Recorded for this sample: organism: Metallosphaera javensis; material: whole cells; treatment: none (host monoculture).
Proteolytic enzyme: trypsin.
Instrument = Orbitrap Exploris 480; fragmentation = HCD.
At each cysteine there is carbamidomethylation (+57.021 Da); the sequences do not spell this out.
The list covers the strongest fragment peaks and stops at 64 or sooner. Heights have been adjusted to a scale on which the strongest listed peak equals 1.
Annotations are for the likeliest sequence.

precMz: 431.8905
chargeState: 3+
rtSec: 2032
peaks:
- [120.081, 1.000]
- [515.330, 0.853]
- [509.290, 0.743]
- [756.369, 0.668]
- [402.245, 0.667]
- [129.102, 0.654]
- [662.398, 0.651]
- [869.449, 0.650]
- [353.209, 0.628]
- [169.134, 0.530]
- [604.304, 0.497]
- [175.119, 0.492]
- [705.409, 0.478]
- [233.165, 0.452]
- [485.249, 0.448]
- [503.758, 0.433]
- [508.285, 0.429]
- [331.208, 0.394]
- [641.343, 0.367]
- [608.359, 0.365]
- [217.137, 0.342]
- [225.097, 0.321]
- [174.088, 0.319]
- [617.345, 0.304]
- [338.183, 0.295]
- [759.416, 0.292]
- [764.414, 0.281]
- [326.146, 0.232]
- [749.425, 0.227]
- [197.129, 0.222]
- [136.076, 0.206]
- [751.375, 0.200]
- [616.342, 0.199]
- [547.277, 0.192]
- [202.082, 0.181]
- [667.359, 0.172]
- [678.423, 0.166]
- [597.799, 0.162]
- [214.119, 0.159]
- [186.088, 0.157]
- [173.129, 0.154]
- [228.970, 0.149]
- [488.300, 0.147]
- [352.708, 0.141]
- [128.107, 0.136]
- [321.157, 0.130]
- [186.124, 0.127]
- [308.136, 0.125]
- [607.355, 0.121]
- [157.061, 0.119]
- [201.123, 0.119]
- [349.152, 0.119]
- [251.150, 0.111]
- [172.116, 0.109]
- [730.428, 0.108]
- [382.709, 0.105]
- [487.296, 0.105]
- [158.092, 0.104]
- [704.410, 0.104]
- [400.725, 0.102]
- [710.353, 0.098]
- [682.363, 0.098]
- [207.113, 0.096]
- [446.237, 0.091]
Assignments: y1 (175.119), y2 (338.183), y3 (485.249), y5 (641.343), y6 (756.369), y7 (869.449), y8++ (503.758), y9++ (547.277), y10++ (597.799), b2 (201.123), b7 (710.353), y1-NH3 (158.092), y2-NH3 (321.157), a2 (173.129), TSH-H2O internal (308.136), TSH internal (326.146), immonium F (120.081), immonium Y (136.076)
Suggested sequence: VTSHLN(deam)GVFYR
Posterior probability: 99%
PTMs: deamidation on N6; Chemical formula: C59H88N16O17; Theoretical neutral mass: 1292.6513 Da; Mass error: -1.3 ppm; Share of listed intensity explained: 31%; Bond coverage: 10 of 10; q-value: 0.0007; Stretches of unproven order: none